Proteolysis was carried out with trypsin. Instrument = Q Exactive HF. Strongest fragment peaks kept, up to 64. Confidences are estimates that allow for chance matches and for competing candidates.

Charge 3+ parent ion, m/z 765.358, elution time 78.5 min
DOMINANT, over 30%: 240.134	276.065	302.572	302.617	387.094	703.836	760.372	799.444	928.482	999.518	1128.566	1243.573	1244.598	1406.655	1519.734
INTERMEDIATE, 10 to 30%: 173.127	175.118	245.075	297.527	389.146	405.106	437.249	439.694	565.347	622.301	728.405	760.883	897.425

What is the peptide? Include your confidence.
GSIEDC(cam)LLYDEAEAYKYVR
Assignment confidence: 0.99

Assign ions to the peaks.
y11 1406.66
y10 1243.57
b3-18 240.13
y11^2 703.84
y12 1519.73
y8 999.52
int. DC(cam) 276.07
y9 1128.57
y6 799.44
y7 928.48
int. EDC(cam)-18 387.09
y12^2 760.37
int. DC(cam)L 389.15
y5 728.41
int. EDC(cam) 405.11
y10^2 622.30
y4 565.35
int. ED 245.08
y1 175.12
y3 437.25